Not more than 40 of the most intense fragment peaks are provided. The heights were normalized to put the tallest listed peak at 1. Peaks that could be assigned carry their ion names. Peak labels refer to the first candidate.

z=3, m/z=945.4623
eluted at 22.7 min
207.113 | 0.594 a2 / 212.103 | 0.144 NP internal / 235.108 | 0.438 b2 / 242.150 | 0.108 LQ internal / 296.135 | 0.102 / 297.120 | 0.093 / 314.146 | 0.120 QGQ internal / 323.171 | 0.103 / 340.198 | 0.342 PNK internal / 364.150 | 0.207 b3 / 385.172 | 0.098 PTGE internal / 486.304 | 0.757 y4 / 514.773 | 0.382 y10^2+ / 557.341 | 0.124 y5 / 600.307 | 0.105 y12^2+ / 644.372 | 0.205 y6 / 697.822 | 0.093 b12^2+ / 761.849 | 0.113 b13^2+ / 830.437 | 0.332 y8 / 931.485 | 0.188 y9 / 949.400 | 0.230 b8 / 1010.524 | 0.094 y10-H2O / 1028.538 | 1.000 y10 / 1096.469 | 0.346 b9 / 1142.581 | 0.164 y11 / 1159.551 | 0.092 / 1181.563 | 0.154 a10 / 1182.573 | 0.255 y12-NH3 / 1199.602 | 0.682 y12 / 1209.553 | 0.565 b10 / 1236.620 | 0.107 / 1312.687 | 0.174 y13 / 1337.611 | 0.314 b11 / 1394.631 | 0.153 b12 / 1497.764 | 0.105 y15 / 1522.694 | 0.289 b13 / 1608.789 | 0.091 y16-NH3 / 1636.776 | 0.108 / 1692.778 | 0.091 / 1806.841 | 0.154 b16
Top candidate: AYEAENRDFLQGQIGNPTGESAPNKK
Estimated confidence: firm
Chemical formula: C121H188N36O43
Calculated monoisotopic mass: 2833.3631 Da
Precursor mass error: +0.7 ppm
From protein: Fructose-bisphosphate aldolase (fbaA, B6EMW3)
Residues: 301-326
Protein's organism: Aliivibrio salmonicida

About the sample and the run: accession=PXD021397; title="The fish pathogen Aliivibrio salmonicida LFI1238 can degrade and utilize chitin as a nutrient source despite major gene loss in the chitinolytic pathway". The specimen is from Aliivibrio salmonicida LFI1238. The study tests whether the fish pathogen Aliivibrio salmonicida LFI1238 can degrade and use chitin despite gene decay in its chitinolytic pathway. Proteomics was done on cultures grown on beta-chitin as the sole carbon source, split into supernatant, cell pellet and substrate-bound fractions, to detect the chitinase and lytic polysaccharide monooxygenases. Sample conditions: strain: LFI1238; medium: minimal medium with 1% beta-chitin as sole carbon source; time: mid-exponential phase. The protein sample was treated with trypsin for digestion. These are HCD spectra acquired on Q Exactive.